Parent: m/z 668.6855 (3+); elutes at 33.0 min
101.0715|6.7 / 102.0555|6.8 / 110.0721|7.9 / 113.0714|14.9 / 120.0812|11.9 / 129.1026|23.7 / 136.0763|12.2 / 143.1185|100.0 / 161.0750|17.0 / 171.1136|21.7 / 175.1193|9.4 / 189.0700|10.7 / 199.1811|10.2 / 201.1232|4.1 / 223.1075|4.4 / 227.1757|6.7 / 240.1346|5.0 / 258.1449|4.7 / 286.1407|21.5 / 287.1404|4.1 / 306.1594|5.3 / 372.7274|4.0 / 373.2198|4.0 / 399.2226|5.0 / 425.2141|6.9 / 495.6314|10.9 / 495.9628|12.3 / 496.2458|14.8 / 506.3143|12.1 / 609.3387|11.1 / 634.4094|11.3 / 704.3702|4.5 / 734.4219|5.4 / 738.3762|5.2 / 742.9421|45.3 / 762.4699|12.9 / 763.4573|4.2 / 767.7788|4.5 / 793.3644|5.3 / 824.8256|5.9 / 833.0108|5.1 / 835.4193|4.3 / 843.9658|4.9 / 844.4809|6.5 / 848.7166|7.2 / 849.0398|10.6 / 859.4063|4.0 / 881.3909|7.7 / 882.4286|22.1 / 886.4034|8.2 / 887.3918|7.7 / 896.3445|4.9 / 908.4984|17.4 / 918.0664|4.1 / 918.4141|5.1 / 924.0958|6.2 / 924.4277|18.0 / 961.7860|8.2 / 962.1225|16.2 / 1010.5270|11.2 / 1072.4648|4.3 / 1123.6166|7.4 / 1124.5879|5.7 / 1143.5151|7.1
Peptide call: GMESDPRGLEAVQKFLAR
Confidence: 0.99
PTMs: none | Elemental formula: C86H142N26O27S | Mass error: +4.4 ppm | Share of listed intensity explained: 27% | Cleavages seen: 9 of 17 | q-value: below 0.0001 | Source protein: Putative GTP cyclohydrolase 1 type 2, NIF3 family (SAMN02745219_01371, A0A1M6F5F7) | Protein positions: 14-31 | Precursor neutral mass: 2003.035 Da | Order not shown by the fragments: G1-M2, S4-D5, P6-E10, F15-A17
Ion assignments: 101.0715 -> Imm-Q, 102.0555 -> Imm-E, 120.0812 -> Imm-F, 161.0750 -> a2, 175.1193 -> y1, 189.0700 -> b2, 373.2198 -> y6-NH3²⁺, 506.3143 -> y4, 634.4094 -> y5, 734.4219 -> y13-NH3²⁺, 742.9421 -> y13²⁺, 762.4699 -> y6, 843.9658 -> y15²⁺, 908.4984 -> y16²⁺, 1072.4648 -> b10, 1143.5151 -> b11

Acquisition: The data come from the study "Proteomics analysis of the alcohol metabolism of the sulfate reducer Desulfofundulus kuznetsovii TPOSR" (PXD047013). Sample origin: Desulfofundulus sp. TPOSR. Sample details: strain: TPOSR (DSM 110707); genome: GCF_011393055.1; material: cells; treatment: lactate (20 mM) as electron donor; time: mid-exponential phase. The peptides result from digestion with trypsin. Fragment spectra were generated by HCD and measured on Orbitrap Exploris 480.